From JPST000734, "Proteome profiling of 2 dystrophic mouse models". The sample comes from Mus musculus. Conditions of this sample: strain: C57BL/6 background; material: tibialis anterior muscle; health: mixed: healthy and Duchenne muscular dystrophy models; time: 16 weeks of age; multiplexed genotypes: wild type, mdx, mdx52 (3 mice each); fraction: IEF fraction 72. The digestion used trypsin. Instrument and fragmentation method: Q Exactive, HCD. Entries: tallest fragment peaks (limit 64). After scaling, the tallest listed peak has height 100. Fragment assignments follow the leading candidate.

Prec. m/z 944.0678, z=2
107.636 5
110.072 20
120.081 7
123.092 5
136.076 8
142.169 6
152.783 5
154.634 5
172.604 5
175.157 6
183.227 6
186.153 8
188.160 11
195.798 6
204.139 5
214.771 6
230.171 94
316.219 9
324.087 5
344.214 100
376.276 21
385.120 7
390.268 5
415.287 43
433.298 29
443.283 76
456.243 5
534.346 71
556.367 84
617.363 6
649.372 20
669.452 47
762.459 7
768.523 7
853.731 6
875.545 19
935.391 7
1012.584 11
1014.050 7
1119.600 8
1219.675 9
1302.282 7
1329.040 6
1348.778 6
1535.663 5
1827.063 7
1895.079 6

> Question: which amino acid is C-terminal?
Lysine, written K.

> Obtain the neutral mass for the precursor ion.
1886.121 Da, found by subtracting 1.00728 from the m/z and multiplying the difference by 2.

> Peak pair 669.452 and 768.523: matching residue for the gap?
The observed gap, 99.071, agrees with the residue mass of valine (V), 99.068.

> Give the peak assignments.
376.276 y(1)+, 433.298 y(2)+, 534.346 y(3)+, 649.372 y(4)+, 762.459 y(5)+, 875.545 y(6)+, 344.214 b(1)+, 443.283 b(2)+, 556.367 b(3)+, 669.452 b(4)+, 768.523 b(5)+, 1012.584 b(7)+, 316.219 a(1)+, 415.287 a(2)+, 230.171 tag ion

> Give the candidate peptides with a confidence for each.
(+229.16)-NVLIVEDIIDTGK(+229.16)
Chance of being right: 0.99

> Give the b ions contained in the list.
b1, b2, b3, b4, b5 and b7.

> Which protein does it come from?
Hypoxanthine-guanine phosphoribosyltransferase (Hprt1, P00493), residues 129 to 141.